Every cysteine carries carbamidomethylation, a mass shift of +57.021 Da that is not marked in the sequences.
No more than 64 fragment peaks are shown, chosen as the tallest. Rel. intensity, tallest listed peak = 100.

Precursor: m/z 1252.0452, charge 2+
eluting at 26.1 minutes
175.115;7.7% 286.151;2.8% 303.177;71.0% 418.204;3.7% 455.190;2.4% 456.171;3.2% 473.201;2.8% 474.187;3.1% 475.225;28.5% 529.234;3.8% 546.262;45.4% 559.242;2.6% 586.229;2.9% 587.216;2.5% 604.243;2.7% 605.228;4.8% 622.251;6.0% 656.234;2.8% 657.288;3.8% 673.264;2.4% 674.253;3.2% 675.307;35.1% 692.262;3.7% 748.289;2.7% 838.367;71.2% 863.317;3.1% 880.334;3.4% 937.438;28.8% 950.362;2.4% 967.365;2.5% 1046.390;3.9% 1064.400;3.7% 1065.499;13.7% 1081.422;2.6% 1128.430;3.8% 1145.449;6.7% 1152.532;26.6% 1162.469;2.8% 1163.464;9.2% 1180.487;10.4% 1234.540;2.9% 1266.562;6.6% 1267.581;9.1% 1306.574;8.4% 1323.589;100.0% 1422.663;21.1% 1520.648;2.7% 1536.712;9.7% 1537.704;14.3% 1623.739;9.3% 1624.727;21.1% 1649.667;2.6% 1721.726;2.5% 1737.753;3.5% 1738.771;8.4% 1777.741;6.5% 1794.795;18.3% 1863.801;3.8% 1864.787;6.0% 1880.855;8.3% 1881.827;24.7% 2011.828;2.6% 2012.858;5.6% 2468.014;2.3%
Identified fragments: {"y12": 1323.589, "y7": 838.367, "y2": 303.177, "y5": 546.262, "y6": 675.307, "y8": 937.438, "y4": 475.225, "y10": 1152.532, "y18": 1881.827, "y13": 1422.663, "y17": 1794.795, "y14+i": 1537.704, "y9": 1065.499, "b12": 1180.487, "y14": 1536.712, "y15": 1623.739, "b12-NH3": 1163.464, "y12-NH3": 1306.574, "y11": 1266.562, "y18-NH3": 1864.787, "b6": 622.251, "y19": 2012.858, "b6-NH3": 605.228, "y6-H2O": 657.288, "y18-H2O": 1863.801, "y5-NH3": 529.234, "b11-NH3": 1064.400, "y3": 418.204, "b7-NH3": 692.262, "y16": 1737.753, "b9": 880.334, "b9-NH3": 863.317, "b5-NH3": 474.187, "b12-H2O": 1162.469, "b5-H2O": 473.201, "y2-NH3": 286.151, "b6-H2O": 604.243, "b8-H2O": 748.289, "b11": 1081.422, "b20-NH3": 2011.828, "b10": 967.365, "b10-NH3": 950.362}
First choice: TSTSNMSGNSNVGNSQVYEAGDQR (confidence 0.99)
Modified residues: none; Calculated mass: 2502.0677 Da; Intensity explained: 85%; Bond coverage: 18 of 23; From protein: Uncharacterized protein (SMACR_05766, A0A8S8ZQQ4); Protein's organism: Sordaria macrospora; Order taken from the database: T1-N5, Q23-R24

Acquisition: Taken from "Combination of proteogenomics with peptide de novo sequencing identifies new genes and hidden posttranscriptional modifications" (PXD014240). Organism(s): Sordaria macrospora. Experimental condition: strain: R19027 (wild type); genotype: wild type; genome: PRJNA391581; material: mycelium; time: 7 days; medium: BMM liquid medium; method: trypsin digestion, pH 8. The protease here was trypsin.